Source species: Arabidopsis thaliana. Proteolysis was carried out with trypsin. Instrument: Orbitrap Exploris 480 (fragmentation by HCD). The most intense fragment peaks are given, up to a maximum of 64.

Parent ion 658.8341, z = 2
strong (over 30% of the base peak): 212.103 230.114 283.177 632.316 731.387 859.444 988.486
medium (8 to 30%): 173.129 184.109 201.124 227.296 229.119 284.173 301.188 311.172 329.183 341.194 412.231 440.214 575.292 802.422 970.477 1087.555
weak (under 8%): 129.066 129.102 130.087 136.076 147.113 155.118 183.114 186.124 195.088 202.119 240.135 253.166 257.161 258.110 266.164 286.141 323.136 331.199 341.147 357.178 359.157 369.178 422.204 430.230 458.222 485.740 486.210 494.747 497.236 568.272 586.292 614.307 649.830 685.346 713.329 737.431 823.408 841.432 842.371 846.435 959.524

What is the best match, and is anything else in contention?
AGTVEGAVGYAGHK
Conf.: near certain, 99%

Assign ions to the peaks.
y9 (859.444), y10 (988.486), y6 (632.316), b3 (230.114), y7 (731.387), b3-H2O (212.103), y10-H2O (970.477), b4-H2O (311.172), y8 (802.422), y4 (412.231), y3 (341.194), int. TV-CO (173.129), int. TV (201.124), y11 (1087.555), y2 (284.173), b5-H2O (440.214), int. VE (229.119), a4 (301.188), y5 (575.292), b4 (329.183), y1 (147.113), y1-H2O (129.102), b7-H2O (568.272), b5 (458.222), y13-H2O²⁺ (614.307), y10-H2O²⁺ (485.740), prec-H2O²⁺ (649.830), y2-H2O (266.164), int. TV-H2O (183.114), imm Y (136.076), int. VEGA (357.178), b8 (685.346), y10²⁺ (494.747), int. GH (195.088), y1-NH3 (130.087), b6-H2O (497.236), y9²⁺ (430.230), a3 (202.119), int. EGA (258.110), b2 (129.066), int. VEG (286.141)

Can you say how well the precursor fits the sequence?
Calc. m/z 658.8333, error +1.2 ppm.

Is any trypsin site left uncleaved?
Zero missed sites.

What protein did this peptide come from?
(thale cress) hypothetical protein (AT9943_LOCUS9247, A0A7G2EGW6), residues 755 to 768; it is shared, with other genes numbering 5.